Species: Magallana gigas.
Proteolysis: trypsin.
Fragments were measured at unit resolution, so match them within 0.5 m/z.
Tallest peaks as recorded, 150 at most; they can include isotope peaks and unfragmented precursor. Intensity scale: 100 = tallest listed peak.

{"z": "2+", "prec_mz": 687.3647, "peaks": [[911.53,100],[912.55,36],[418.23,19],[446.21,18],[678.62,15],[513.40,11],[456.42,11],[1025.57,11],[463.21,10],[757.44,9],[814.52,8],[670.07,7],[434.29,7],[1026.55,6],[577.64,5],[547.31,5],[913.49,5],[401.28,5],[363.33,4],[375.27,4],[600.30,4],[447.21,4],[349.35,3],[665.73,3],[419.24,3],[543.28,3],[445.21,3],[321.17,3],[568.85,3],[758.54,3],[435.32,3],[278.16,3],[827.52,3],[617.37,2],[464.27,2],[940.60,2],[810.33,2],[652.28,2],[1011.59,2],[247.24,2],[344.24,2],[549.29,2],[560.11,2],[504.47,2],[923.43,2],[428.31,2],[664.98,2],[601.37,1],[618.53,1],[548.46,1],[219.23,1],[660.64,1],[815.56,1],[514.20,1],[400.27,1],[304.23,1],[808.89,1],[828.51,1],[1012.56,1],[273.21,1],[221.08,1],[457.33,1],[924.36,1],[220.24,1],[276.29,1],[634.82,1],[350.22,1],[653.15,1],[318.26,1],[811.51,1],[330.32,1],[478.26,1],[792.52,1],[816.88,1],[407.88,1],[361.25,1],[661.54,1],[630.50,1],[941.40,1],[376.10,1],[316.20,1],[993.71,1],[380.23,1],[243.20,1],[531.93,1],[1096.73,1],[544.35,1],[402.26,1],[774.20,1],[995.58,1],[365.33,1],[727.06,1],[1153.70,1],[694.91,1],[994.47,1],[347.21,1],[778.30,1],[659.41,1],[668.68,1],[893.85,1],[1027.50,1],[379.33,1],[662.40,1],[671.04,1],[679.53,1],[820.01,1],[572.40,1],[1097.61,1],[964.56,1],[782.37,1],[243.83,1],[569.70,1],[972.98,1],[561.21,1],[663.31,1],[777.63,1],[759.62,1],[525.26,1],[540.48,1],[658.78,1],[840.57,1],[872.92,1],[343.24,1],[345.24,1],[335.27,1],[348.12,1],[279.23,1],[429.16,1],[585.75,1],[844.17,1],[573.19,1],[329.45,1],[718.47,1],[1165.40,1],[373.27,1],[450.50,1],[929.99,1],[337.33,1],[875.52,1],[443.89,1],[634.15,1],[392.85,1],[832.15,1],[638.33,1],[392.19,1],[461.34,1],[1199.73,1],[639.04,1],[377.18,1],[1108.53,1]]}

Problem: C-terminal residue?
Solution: R = arginine.

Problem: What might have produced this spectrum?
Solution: GYGANPGPILASTR [99%]

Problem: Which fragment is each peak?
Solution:
* 363.33 = y3 +STR
* 434.29 = y4 +A
* 547.31 = y5 +L
* 757.44 = y7 +PI
* 814.52 = y8 +G
* 911.53 = y9 +P
* 456.42 = y9++
* 1025.57 = y10 +N
* 513.40 = y10++
* 278.16 = b3 +GYG
* 463.21 = b5 +AN
* 617.37 = b7 +PG
* 827.52 = b9 +PI
* 940.60 = b10 +L
* 1011.59 = b11 +A
* 445.21 = b5-H2O
* 446.21 = b5-NH3
* 543.28 = b6-NH3
* 600.30 = b7-NH3
* 810.33 = b9-NH3
* 321.17 = a4
* 678.62 = p-H2O++
* 447.21 = b5-NH3 13C
* 464.27 = b5 13C
* 544.35 = b6-NH3 13C
* 548.46 = y5 13C
* 601.37 = b7-NH3 13C
* 758.54 = y7 13C
* 811.51 = b9-NH3 13C
* 815.56 = y8 13C
* 828.51 = b9 13C
* 912.55 = y9 13C
* 941.40 = b10 13C
* 1012.56 = b11 13C
* 1026.55 = y10 13C

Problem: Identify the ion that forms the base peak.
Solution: The peak at m/z 911.53 belongs to y9, i.e. the last 9 residues (PGPILASTR), charge 1+.

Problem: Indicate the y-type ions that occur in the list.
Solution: y3, y4, y5, y7, y8, y9 and y10.

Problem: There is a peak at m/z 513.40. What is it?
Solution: The identity of the m/z 513.40 peak is y10++: the last 10 residues (NPGPILASTR), charge 2+.

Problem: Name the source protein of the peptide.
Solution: LEM domain-containing protein (A0A8W8LRI5), residues 18 to 31.